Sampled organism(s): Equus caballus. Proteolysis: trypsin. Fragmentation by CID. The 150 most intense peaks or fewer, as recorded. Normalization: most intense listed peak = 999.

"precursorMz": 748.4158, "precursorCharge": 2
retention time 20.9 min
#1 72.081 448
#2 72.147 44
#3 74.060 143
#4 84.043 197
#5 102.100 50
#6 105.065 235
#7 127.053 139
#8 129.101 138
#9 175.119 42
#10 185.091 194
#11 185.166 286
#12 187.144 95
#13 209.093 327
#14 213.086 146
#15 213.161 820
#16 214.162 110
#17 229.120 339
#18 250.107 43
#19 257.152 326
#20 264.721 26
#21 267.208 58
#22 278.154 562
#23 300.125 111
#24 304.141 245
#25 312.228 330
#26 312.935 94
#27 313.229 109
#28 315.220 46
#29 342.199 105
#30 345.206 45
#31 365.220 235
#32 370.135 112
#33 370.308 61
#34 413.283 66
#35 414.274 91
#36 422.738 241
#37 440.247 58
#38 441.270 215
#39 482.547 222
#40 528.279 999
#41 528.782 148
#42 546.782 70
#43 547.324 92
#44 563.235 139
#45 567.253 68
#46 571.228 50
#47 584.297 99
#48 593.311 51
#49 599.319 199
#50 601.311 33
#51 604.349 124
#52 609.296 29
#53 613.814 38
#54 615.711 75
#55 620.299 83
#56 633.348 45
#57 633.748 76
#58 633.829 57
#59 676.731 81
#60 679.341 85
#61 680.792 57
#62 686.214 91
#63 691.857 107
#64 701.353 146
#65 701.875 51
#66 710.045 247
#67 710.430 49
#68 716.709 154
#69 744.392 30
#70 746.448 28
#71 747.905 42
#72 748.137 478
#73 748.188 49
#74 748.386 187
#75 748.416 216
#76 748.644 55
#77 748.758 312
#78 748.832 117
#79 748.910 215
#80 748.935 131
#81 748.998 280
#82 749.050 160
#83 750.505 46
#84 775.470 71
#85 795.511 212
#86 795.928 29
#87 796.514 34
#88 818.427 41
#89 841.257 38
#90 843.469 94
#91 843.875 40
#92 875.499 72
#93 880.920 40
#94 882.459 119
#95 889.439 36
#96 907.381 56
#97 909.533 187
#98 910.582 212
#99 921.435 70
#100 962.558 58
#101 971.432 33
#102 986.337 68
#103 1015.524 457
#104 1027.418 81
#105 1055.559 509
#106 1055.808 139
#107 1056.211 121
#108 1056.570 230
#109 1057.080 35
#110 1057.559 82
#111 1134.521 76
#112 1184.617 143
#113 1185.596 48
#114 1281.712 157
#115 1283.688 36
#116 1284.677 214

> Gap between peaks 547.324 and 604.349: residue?
A gap of 57.025 fits glycine (G), residue mass 57.021.

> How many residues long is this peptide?
It has 15 residues.

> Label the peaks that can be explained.
72.081 -> immonium V; 84.043 -> immonium E-H2O; 129.101 -> y1-H2O; 185.166 -> a2; 213.161 -> b2; 214.162 -> b2 isotope; 278.154 -> y2; 312.228 -> b3; 313.229 -> b3 isotope; 441.270 -> b4; 528.279 -> y11++; 528.782 -> y11++ isotope; 547.324 -> y5; 584.297 -> y12-NH3++; 604.349 -> y6; 633.829 -> y13-NH3++; 748.416 -> precursor++; 843.469 -> y9; 1055.559 -> y11; 1056.570 -> y11 isotope; 1184.617 -> y12; 1283.688 -> y13

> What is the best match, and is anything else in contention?
VLVEPDPAAGVAVMK
How sure: 99%

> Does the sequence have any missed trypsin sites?
No.

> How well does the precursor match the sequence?
The m/z should be 748.4131 in theory, so the error is +3.6 ppm.

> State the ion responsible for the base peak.
m/z 528.279 is labelled y11++, which refers to the last 11 residues (PDPAAGVAVMK), charge 2+.